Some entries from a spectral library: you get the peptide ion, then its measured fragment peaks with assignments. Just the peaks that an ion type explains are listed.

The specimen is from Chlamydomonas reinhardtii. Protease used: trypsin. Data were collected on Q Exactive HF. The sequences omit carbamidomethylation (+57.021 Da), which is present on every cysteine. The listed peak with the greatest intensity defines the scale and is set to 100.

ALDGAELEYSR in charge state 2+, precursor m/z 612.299
157.133 (int. 8) = a2+,
175.119 (int. 7) = y1+,
185.128 (int. 3) = b2+,
244.093 (int. 2) = int. DGA,
425.211 (int. 6) = y3+,
554.256 (int. 8) = y4+,
667.341 (int. 19) = y5+,
796.386 (int. 32) = y6+,
867.427 (int. 12) = y7+,
924.439 (int. 56) = y8+,
1021.456 (int. 11) = y9-H2O+,
1039.464 (int. 100) = y9+
ID confidence: 0.99

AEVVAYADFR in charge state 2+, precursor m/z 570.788
102.055 (int. 1) = imm E,
120.081 (int. 4) = imm F,
136.076 (int. 6) = imm Y,
158.092 (int. 3) = y1-NH3+,
173.092 (int. 8) = a2+,
175.119 (int. 11) = y1+,
201.087 (int. 22) = b2+,
201.123 (int. 3) = int. EV-CO,
229.118 (int. 2) = int. EV,
235.109 (int. 3) = int. AY,
300.155 (int. 12) = b3+,
305.160 (int. 2) = y2-NH3+,
322.187 (int. 48) = y2+,
671.316 (int. 25) = y5+,
742.350 (int. 100) = y6+,
841.420 (int. 82) = y7+,
940.481 (int. 37) = y8+
ID confidence: 0.99